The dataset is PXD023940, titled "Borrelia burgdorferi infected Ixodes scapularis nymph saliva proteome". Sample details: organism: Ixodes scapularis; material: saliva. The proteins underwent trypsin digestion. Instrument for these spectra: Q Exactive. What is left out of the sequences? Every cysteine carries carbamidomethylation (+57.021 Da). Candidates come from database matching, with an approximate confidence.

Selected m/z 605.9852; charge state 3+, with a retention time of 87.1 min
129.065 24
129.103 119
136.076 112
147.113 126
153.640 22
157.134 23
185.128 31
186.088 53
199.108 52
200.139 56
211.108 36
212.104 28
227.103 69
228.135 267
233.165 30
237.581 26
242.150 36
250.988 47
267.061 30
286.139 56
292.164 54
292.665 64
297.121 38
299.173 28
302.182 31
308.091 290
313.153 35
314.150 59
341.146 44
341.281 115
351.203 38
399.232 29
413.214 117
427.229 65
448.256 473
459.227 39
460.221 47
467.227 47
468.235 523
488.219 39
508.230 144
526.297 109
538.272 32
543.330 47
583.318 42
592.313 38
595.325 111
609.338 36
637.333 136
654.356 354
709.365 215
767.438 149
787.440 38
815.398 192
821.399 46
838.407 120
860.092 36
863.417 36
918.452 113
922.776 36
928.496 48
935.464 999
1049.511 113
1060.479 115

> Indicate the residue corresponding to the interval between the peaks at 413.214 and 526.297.
The peaks are 113.083 apart, matching leucine or isoleucine (L/I) with residue mass 113.084.

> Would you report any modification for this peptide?
No, none to report.

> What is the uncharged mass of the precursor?
Taking the proton mass 1.00728 off the m/z and then multiplying by 3 gives 1814.934 Da.

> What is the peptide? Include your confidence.
VQGQIGALNPENFPGFK (prob. 99%)

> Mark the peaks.
129.065	internal-GA
129.103	y1-H2O
147.113	y1
157.134	internal-AL-CO
185.128	internal-AL
186.088	internal-QG
199.108	internal-PE-CO
200.139	a2
211.108	b2-NH3
212.104	internal-NP
227.103	internal-PE
228.135	b2
242.150	internal-QI
299.173	internal-GQI
341.146	internal-NPE
351.203	y3
413.214	b4
427.229	internal-QGQI
448.256	y4
459.227	y8-H2O²⁺
468.235	y8²⁺
526.297	b5
583.318	b6
595.325	y5
637.333	b7-NH3
654.356	b7
709.365	y6
767.438	b8
838.407	y7
935.464	y8
1049.511	y9

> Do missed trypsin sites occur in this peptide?
The peptide contains none.